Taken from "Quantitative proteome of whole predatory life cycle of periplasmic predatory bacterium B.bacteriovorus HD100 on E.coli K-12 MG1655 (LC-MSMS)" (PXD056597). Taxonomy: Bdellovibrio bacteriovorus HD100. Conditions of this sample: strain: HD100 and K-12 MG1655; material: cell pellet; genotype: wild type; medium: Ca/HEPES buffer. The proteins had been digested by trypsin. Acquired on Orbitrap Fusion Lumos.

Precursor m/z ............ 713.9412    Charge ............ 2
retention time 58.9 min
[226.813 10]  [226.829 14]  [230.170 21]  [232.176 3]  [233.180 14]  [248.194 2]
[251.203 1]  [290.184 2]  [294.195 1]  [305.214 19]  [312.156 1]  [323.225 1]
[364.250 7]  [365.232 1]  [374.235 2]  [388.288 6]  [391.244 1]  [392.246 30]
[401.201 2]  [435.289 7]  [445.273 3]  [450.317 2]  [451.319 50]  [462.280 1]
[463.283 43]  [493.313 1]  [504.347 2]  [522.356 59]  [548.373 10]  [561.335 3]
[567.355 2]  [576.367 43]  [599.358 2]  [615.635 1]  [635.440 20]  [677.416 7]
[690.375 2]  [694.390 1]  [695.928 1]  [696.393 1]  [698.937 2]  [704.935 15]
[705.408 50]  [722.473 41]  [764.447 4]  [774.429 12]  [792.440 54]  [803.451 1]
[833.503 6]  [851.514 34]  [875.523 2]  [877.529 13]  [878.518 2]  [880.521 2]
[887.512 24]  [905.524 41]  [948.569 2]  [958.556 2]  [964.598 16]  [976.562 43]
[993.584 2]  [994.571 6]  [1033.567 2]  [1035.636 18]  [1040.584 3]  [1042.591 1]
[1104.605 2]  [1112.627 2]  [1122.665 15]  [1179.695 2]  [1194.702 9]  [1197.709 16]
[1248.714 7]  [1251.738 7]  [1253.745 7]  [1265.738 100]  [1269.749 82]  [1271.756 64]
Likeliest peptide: (tmtpro)-SAIESIAK(tmtpro) (prob. 99%)
PTMs: a TMTpro tag on the N-terminus and a TMTpro tag on K8
Formula: C51[13C]14H113N11[15N]4O19
Intensity explained: 61%
Cleavages seen: 7 of 7
Precursor neutral mass: 1425.868 Da
Stretches of unproven order: none
Matched peaks:
| m/z | ion |
|---|---|
| 305.214 | whole tag |
| 364.250 | a1 |
| 392.246 | b1 |
| 401.201 | int(AIES) |
| 435.289 | a2 |
| 445.273 | b2-H2O |
| 451.319 | y1 |
| 463.283 | b2 |
| 504.347 | y2-H2O |
| 522.356 | y2 |
| 548.373 | a3 |
| 576.367 | b3 |
| 635.440 | y3 |
| 677.416 | a4 |
| 704.935 | prec-H2O²⁺ |
| 705.408 | b4 |
| 722.473 | y4 |
| 764.447 | a5 |
| 774.429 | b5-H2O |
| 792.440 | b5 |
| 833.503 | y5-H2O |
| 851.514 | y5 |
| 877.529 | a6 |
| 887.512 | b6-H2O |
| 905.524 | b6 |
| 948.569 | a7 |
| 958.556 | b7-H2O |
| 964.598 | y6 |
| 976.562 | b7 |
| 1035.636 | y7 |